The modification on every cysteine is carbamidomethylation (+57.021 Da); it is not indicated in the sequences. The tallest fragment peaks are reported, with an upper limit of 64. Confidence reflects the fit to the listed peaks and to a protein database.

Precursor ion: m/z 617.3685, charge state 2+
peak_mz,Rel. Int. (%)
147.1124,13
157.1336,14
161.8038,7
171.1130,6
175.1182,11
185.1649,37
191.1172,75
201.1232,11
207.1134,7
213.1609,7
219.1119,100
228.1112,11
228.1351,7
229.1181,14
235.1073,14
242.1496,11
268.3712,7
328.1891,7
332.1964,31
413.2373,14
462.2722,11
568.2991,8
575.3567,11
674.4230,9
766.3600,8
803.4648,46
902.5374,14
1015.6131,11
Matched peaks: y1 +K 147.1124 | y4 +AMI 462.2722 | y5 +I 575.3567 | y6 +V 674.4230 | y7 +E 803.4648 | y8 +V 902.5374 | y9 +L 1015.6131 | b2 +FA 219.1119 | b3 +L 332.1964 | a2 191.1172 | internal LV-CO 185.1649 | internal VE-CO 201.1232 | internal LV 213.1609 | internal VE 229.1181 | internal ALVE 413.2373
Best hit: FALVEVIAMIK
Conf.: almost certain
Other candidates: none close
Modifications: none; Chemical formula: C59H100N12O14S; Share of listed intensity explained: 77%; Cleavages seen: 7 of 10; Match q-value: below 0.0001; From protein: Cytoplasmic FMR1-interacting protein 1 (CYFIP1, Q7L576); Measured neutral mass: 1232.722 Da

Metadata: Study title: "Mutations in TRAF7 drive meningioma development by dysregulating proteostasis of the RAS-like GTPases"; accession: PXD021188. The sample was sourced from Homo sapiens. The protease here was trypsin. Note that the instrument was Q Exactive HF.